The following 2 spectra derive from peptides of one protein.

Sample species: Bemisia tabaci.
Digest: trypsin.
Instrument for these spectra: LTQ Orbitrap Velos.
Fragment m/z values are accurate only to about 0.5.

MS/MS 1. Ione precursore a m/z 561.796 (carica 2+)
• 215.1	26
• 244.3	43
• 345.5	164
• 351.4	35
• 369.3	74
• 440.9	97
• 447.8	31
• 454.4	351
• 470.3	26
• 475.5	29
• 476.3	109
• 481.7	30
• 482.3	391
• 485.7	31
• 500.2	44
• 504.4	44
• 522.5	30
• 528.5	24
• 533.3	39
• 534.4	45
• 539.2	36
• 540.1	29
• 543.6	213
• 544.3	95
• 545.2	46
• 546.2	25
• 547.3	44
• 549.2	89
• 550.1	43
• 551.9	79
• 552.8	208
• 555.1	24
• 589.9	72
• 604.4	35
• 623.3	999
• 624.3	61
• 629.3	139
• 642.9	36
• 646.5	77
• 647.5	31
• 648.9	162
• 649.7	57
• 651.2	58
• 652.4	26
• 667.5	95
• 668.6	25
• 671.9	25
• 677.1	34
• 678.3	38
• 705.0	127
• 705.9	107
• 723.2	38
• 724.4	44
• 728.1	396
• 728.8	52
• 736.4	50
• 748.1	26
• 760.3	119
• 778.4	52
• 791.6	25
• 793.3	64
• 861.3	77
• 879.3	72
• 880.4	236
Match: ELSGIFMTPK
Match probability: 99%
Annotated peaks:
ion	m/z
y5	623.3
b5-H2O	482.3
y8	880.4
parent-H2O²⁺	552.8
b6-H2O	629.3
b7-H2O	760.3
y4	476.3
y8²⁺	440.9
b8-H2O	861.3
b8	879.3
y7	793.3
y5+i	624.3
b7	778.4
y6	736.4
b5	500.2
a2	215.1

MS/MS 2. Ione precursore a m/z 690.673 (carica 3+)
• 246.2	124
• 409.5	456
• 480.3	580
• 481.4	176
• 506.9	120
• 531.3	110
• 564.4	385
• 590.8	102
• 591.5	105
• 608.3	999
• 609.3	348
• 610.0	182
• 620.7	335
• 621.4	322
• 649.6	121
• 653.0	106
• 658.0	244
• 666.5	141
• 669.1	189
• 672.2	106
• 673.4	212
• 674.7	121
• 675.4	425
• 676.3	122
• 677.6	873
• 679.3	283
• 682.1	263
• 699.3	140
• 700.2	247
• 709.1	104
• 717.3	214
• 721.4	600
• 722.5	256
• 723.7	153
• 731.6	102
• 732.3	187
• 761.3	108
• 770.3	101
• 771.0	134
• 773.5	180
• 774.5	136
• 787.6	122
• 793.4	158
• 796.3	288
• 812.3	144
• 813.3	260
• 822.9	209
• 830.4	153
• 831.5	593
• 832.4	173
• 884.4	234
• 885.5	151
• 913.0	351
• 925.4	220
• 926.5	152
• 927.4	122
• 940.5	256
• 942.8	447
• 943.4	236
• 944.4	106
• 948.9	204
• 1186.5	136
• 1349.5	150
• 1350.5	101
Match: SVDDNWLLDQYLQAYAR
Match probability: 90%
Annotated peaks:
ion	m/z
y5	608.3
y11²⁺	677.6
y6	721.4
b14²⁺	831.5
y4	480.3
y15²⁺	942.8
b11²⁺	675.4
y9²⁺	564.4
b15²⁺	913.0
y5+i	609.3
y10²⁺	620.7
b7-NH3	813.3
y6+i	722.5
b6-NH3	700.2
b8	943.4
y7	884.4
b6	717.3
b16²⁺	948.9
b12²⁺	732.3
y4+i	481.4
b7	830.4
y7+i	885.5
b11	1349.5
b7-H2O	812.3
b11-H2O²⁺	666.5
b6-H2O	699.3
b10	1186.5
y2	246.2
y8²⁺	506.9
b5	531.3
b8+i	944.4
y12²⁺	770.3
b11+i	1350.5

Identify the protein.
Uncharacterized protein (BEMITA_LOCUS10623, A0A9P0AI44).

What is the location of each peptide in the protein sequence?
ELSGIFMTPK (305-314), SVDDNWLLDQYLQAYAR (387-403).

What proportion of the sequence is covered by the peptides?
27 of the 653 residues, or 4%.